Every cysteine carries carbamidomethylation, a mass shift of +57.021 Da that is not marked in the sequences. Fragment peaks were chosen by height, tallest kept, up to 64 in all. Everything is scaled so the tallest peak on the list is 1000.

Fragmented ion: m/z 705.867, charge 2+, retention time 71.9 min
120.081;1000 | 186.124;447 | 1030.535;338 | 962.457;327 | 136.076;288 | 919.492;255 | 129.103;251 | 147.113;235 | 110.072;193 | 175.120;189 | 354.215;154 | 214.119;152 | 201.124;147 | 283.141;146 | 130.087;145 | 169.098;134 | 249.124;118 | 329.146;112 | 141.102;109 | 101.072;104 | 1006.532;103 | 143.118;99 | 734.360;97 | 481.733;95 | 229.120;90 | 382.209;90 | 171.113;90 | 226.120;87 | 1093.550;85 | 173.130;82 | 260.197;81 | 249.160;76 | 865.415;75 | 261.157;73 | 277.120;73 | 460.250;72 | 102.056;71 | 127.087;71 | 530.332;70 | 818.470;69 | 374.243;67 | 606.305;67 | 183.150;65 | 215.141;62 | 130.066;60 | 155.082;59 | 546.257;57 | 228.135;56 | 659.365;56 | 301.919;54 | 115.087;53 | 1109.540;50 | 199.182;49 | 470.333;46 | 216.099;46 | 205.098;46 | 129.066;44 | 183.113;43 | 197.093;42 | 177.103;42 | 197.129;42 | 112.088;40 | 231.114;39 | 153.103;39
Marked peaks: {"147.113": "y1", "261.157": "y2", "374.243": "y3", "530.332": "y5", "659.365": "y6", "919.492": "y8", "460.250": "y8^2", "1006.532": "y9", "1093.550": "y10", "171.113": "b2", "129.103": "y1-H2O", "130.087": "y1-NH3", "153.103": "b2-H2O", "734.360": "b7-H2O", "143.118": "a2", "546.257": "int. PYEGV", "102.056": "imm. E", "120.081": "imm. F", "136.076": "imm. Y"}
Assignment: LGFSSPYEGVLNK
Posterior probability: 99%
Calculated monoisotopic mass: 1409.7191 Da; Cleavages seen: 9 of 12; From protein: Unconventional myosin-IXb (MYO9B, Q13459); Species: Homo sapiens; Observed mass: 1409.719 Da

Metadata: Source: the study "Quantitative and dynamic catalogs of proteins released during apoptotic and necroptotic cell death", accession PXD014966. Organism of origin: Homo sapiens. Proteins were cut into peptides with trypsin. The method of fragmentation was HCD.